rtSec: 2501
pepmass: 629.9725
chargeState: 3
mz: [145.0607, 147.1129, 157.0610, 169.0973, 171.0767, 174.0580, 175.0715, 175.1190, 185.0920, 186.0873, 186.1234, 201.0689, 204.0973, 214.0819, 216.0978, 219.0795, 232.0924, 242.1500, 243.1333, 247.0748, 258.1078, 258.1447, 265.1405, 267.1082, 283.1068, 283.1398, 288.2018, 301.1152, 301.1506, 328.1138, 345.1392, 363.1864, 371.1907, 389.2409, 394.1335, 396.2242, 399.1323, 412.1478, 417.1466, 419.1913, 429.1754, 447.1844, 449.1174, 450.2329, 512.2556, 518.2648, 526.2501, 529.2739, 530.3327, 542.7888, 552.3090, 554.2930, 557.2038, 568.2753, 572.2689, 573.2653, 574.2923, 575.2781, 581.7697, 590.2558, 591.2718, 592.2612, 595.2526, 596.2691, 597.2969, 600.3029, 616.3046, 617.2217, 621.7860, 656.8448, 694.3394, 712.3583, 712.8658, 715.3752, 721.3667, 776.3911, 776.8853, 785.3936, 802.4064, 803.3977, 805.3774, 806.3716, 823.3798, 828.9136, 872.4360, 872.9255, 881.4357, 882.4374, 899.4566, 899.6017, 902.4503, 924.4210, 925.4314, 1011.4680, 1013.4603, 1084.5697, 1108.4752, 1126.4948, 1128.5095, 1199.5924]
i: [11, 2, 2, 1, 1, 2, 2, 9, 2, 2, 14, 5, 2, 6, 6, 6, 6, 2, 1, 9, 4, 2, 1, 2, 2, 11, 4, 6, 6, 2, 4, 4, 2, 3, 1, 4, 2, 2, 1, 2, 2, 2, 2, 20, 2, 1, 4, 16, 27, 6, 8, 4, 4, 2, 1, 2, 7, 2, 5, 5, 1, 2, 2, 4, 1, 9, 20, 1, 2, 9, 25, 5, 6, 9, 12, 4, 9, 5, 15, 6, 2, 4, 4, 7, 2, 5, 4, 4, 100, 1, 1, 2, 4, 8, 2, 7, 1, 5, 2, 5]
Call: SGSSQELDGKPSVSPQER (confidence 0.99)
Calculated mass: 1886.8970 Da
Error: -0.7 ppm
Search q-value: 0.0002
Protein match: Serine/arginine repetitive matrix 2 (Srrm2, A0A8I6A2Y2)
Protein positions: 1498-1515
Protein's organism: Rattus norvegicus
Precursor neutral mass: 1886.896 Da
Peaks accounted for: 145.0607 = b2, 157.0610 = internal-SS-H2O, 175.0715 = internal-SS, 175.1190 = y1, 185.0920 = internal-PS, 186.1234 = internal-GK, 204.0973 = a3, 214.0819 = b3-H2O, 216.0978 = internal-SQ, 232.0924 = b3, 243.1333 = internal-EL, 258.1078 = internal-QE, 265.1405 = y4(2+), 301.1152 = b4-H2O, 301.1506 = internal-DGK, 345.1392 = internal-SQE, 371.1907 = internal-QEL, 419.1913 = a5, 429.1754 = b5-H2O, 447.1844 = b5, 450.2329 = y8(2+), 529.2739 = y4, 542.7888 = y10(2+), 600.3029 = y11(2+), 616.3046 = y5, 656.8448 = y12(2+), 712.3583 = y13-H2O(2+), 712.8658 = y13-H2O(2+) isotope, 715.3752 = y6, 721.3667 = y13(2+), 776.3911 = y14-H2O(2+), 776.8853 = y14-NH3(2+), 785.3936 = y14(2+), 802.4064 = y7, 828.9136 = y15(2+), 872.4360 = y16(2+), 881.4357 = y8-H2O, 882.4374 = y8-NH3, 899.4566 = y8, 1084.5697 = y10, 1199.5924 = y11
Further peaks fit a co-eluting peptide: MDSTEPAYSEK (2+, m/z 629.27): 147.1129 = y1, 247.0748 = b2, 363.1864 = y3, 526.2501 = y4, 694.3394 = y6, 823.3798 = y7, 1011.4680 = y9, 1126.4948 = y10

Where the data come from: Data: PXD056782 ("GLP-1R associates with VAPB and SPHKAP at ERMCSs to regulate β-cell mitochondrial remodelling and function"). Material from Rattus norvegicus was analysed. Sample details: material: beta cell line (insulinoma cells); extract: anti-FLAG co-immunoprecipitate, on-bead tryptic digest. The sample was digested using trypsin. MS/MS on Q Exactive, fragmentation by HCD.